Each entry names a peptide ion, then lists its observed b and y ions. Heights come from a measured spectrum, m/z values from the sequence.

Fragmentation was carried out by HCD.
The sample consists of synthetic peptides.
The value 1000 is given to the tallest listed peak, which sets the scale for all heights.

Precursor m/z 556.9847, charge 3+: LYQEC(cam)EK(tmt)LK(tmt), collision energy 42
277.155 : 160 (b2)
376.276 : 990 (y1)
423.812 : 620 (y3^2+)
488.334 : 400 (y4^2+)
489.360 : 510 (y2)
568.349 : 1000 (y5^2+)
632.870 : 900 (y6^2+)
647.339 : 90 (b8^2+)
696.900 : 660 (y7^2+)
778.431 : 150 (y8^2+)

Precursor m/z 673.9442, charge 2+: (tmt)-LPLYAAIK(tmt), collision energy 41
343.254 : 1000 (b1)
376.276 : 680 (y1)
440.307 : 100 (b2)
489.360 : 390 (y2)
553.391 : 160 (b3)
560.397 : 410 (y3)
631.434 : 330 (y4)
716.454 : 130 (b4)
787.492 : 120 (b5)
794.497 : 260 (y5)
858.529 : 100 (b6)
907.581 : 70 (y6)
971.613 : 20 (b7)
1004.634 : 360 (y7)

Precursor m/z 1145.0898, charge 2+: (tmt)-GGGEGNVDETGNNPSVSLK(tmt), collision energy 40
287.192 : 150 (b1)
344.213 : 130 (b2)
376.276 : 770 (y1)
401.235 : 140 (b3)
489.360 : 320 (y2)
530.277 : 400 (b4)
576.392 : 760 (y3)
587.299 : 200 (b5)
675.460 : 210 (y4)
701.342 : 760 (b6)
762.492 : 90 (y5)
800.410 : 330 (b7)
859.545 : 740 (y6)
915.437 : 1000 (b8)
973.588 : 130 (y7)
1044.479 : 350 (b9)
1087.631 : 40 (y8)
1144.652 : 110 (y9)
1202.549 : 100 (b11)
1245.700 : 60 (y10)
1316.592 : 230 (b12)
1374.743 : 60 (y11)
1430.635 : 260 (b13)
1489.770 : 30 (y12)
1527.687 : 10 (b14)
1614.719 : 30 (b15)
1713.788 : 20 (b16)
1759.902 : 10 (y15)
1800.820 : 10 (b17)

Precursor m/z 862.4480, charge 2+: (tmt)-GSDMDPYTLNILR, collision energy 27
175.119 : 90 (y1)
287.192 : 30 (b1)
489.251 : 300 (b3)
515.330 : 20 (y4)
620.291 : 40 (b4)
719.356 : 20 (y12^2+)
735.318 : 1000 (b5)
989.578 : 860 (y8)
995.434 : 40 (b7)
1104.605 : 20 (y9)
1235.645 : 120 (y10)
1323.609 : 20 (b10)
1436.693 : 20 (b11)
1437.704 : 10 (y12)
1549.777 : 30 (b12)

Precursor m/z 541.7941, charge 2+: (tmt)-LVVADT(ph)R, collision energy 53
175.119 : 690 (y1)
343.254 : 1000 (b1)
442.323 : 800 (b2)
541.391 : 240 (b3)
612.428 : 50 (b4)
727.455 : 50 (b5)

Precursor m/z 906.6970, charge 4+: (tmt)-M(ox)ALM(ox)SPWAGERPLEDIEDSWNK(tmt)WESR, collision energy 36
175.119 : 148 (y1)
262.151 : 519 (y2)
377.206 : 74 (b1)
448.243 : 37 (b2)
561.327 : 74 (b3)
577.273 : 74 (y4)
617.830 : 37 (y7^2+)
661.346 : 1000 (y8^2+)
708.362 : 37 (b4)
718.860 : 148 (y9^2+)
763.720 : 74 (y16^3+)
795.394 : 74 (b5)
839.923 : 370 (y11^2+)
897.436 : 74 (y12^2+)
943.798 : 185 (y21^3+)
972.809 : 37 (y22^3+)
973.471 : 148 (b15^2+)
1018.500 : 37 (y14^2+)
1048.574 : 74 (y6)
1067.026 : 222 (y15^2+)
1078.531 : 37 (b23^3+)
1083.194 : 37 (y25^3+)
1121.546 : 111 (b24^3+)
1321.685 : 74 (y8)

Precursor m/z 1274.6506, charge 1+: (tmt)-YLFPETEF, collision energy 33
393.234 : 610 (b1)
396.177 : 20 (y3)
506.318 : 1000 (b2)
622.272 : 120 (y5)
653.386 : 890 (b3)
750.439 : 10 (b4)
769.340 : 40 (y6)
879.481 : 120 (b5)
980.529 : 50 (b6)
1109.572 : 50 (b7)

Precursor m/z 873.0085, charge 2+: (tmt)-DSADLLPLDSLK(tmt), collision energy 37
345.197 : 210 (b1)
376.276 : 600 (y1)
432.229 : 90 (b2)
489.360 : 240 (y2)
503.266 : 100 (b3)
576.392 : 510 (y3)
618.293 : 1000 (b4)
691.419 : 120 (y4)
731.377 : 590 (b5)
804.503 : 50 (y5)
844.461 : 520 (b6)
901.556 : 710 (y6)
941.514 : 30 (b7)
1014.640 : 110 (y7)
1054.598 : 30 (b8)
1127.724 : 100 (y8)
1169.625 : 90 (b9)
1242.751 : 40 (y9)
1313.788 : 10 (y10)
1369.741 : 30 (b11)
1400.820 : 20 (y11)

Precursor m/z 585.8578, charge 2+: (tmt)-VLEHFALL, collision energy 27
245.186 : 40 (y2)
354.716 : 230 (b4^2+)
428.250 : 360 (b5^2+)
463.292 : 10 (y4)
463.768 : 1000 (b6^2+)
520.311 : 370 (b7^2+)
571.365 : 50 (b3)
708.424 : 70 (b4)
855.493 : 10 (b5)
926.530 : 10 (b6)

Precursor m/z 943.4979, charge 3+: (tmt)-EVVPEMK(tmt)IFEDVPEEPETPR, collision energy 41
175.119 : 160 (y1)
272.172 : 220 (y2)
300.161 : 30 (y5^2+)
359.213 : 980 (b1)
373.219 : 220 (y3)
458.281 : 1000 (b2)
557.350 : 640 (b3)
599.315 : 630 (y5)
636.375 : 200 (b7^2+)
692.917 : 80 (b8^2+)
728.357 : 160 (y6)
766.452 : 40 (b9^2+)
783.445 : 110 (b5)
830.973 : 30 (b10^2+)
857.400 : 20 (y7)
888.486 : 320 (b11^2+)
914.485 : 40 (b6)
938.021 : 30 (b12^2+)
954.453 : 220 (y8)
1053.521 : 310 (y9)
1136.572 : 30 (y17^2+)
1168.548 : 50 (y10)
1297.591 : 30 (y11)
1444.659 : 40 (y12)